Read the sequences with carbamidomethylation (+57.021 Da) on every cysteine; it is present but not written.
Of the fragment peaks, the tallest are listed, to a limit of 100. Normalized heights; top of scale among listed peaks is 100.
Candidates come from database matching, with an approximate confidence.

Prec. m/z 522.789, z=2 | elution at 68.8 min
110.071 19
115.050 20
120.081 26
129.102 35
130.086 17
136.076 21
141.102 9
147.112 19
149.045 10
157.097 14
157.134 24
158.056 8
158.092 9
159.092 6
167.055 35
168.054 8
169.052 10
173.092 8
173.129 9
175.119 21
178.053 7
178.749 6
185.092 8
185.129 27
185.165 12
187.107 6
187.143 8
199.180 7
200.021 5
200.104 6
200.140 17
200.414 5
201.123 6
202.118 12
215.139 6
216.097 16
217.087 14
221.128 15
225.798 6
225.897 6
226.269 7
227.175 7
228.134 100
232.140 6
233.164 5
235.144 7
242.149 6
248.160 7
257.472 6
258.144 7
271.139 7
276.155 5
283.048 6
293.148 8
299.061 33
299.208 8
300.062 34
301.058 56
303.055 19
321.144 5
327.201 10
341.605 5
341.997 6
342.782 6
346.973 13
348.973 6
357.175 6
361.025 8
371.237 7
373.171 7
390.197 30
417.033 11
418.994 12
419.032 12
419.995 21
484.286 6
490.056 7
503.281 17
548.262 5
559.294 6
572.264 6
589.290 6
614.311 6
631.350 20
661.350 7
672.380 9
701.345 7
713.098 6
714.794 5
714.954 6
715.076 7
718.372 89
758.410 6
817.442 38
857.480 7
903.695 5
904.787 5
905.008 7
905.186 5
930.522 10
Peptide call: (carb)-ALVSQLNEK
Conf.: 85%
Not ruled out: none
Modified residues: carbamylation on the N-terminus
Molecular formula: C44H77N13O16
Explained intensity: 34%
Bonds covered: 7 of 8
Protein's organism: Phaffia rhodozyma
Residues the ladder does not order: S4-Q5
Peak assignments: [(115.050, "b1"), (129.102, "y1-H2O"), (130.086, "y1-NH3"), (147.112, "y1"), (200.140, "a2"), (228.134, "b2"), (258.144, "y2-H2O"), (276.155, "y2"), (299.208, "a3"), (327.201, "b3"), (357.175, "int(LNE)"), (373.171, "y3-NH3"), (390.197, "y3"), (503.281, "y4"), (614.311, "y5-NH3"), (701.345, "y6-NH3"), (718.372, "y6"), (817.442, "y7"), (930.522, "y8")]

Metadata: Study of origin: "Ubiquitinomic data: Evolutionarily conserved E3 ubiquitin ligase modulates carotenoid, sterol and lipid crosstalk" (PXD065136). Sample source (organism): Phaffia rhodozyma. The sample: strain: CBS 6938; genotype: wild type; material: cells; time: 12 h culture; extract: K-ε-GG ubiquitin remnant peptide enrichment. Proteolysis: trypsin. Spectra from Q Exactive HF-X, fragmentation method HCD.